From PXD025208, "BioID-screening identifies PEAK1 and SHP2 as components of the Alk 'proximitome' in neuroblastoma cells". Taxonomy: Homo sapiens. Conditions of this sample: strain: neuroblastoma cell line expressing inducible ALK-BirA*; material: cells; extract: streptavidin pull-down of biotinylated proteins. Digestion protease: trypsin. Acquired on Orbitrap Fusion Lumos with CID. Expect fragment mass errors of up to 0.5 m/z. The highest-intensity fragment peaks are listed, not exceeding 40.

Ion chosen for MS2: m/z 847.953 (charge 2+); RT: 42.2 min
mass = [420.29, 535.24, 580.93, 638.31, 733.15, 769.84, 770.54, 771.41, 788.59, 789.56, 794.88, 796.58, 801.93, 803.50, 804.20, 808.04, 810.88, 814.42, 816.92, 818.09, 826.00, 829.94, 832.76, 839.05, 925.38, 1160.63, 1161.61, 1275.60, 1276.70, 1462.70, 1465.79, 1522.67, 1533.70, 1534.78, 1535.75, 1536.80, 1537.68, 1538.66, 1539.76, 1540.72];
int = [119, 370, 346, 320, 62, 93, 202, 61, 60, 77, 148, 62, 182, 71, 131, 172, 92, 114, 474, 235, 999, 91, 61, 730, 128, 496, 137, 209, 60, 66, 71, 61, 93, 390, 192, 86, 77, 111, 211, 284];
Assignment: [+304.2071]-DDGGFEYK[+304.2071]R (prob. 98%)
Modified residues: a TMTpro tag on the N-terminus and a TMTpro tag on K8
Elemental formula: C63[13C]14H117N15[15N]4O23
Calculated monoisotopic mass: 1693.8921 Da
Matched intensity: 40%
Protein match: Coatomer subunit gamma-2 (COPG2, Q9UBF2)
Residues: 407-415
Measured neutral mass: 1693.891 Da
Fragment assignments: b1 = 420.29, b2 = 535.24, y7^2+ = 580.93, y8^2+ = 638.31, y3 = 770.54, y3 13C = 771.41, p-H2O^2+ = 839.05, b6 = 925.38, y7 = 1160.63, y7 13C = 1161.61, y8 = 1275.60, y8 13C = 1276.70